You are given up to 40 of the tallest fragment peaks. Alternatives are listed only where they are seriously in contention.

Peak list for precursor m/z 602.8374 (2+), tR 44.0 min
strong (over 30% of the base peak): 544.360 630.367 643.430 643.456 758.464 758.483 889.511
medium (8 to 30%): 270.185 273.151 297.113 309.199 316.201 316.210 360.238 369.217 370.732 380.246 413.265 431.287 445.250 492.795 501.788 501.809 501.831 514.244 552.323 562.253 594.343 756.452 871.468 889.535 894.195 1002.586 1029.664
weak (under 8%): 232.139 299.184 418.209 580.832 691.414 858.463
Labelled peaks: 360.24 is y3 | 544.36 is y5 | 643.43 is y6 | 758.46 is y7 | 889.51 is y8 | 445.25 is y8++ | 1002.59 is y9 | 501.79 is y9++ | 552.32 is y10++ | 562.25 is b5 | 413.27 is y4-H2O | 370.73 is y7-H2O++ | 871.47 is y8-H2O | 492.80 is y9-H2O++
Proposed peptide: TTLMDVLAGRK
Confidence: 99%
Formula: C51H93N15O16S
Bonds covered: 7 of 10
Measured neutral mass: 1203.660 Da
Stretches of unproven order: L7-A8, G9-K11

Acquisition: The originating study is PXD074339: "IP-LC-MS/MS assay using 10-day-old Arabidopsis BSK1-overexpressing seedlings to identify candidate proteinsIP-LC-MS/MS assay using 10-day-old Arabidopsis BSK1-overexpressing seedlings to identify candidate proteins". The biological material was derived from Arabidopsis thaliana. Conditions of this sample: material: seedlings; time: 10 days; extract: anti-GFP immunoprecipitation. The proteins underwent trypsin digestion. Setup: timsTOF Pro, CID.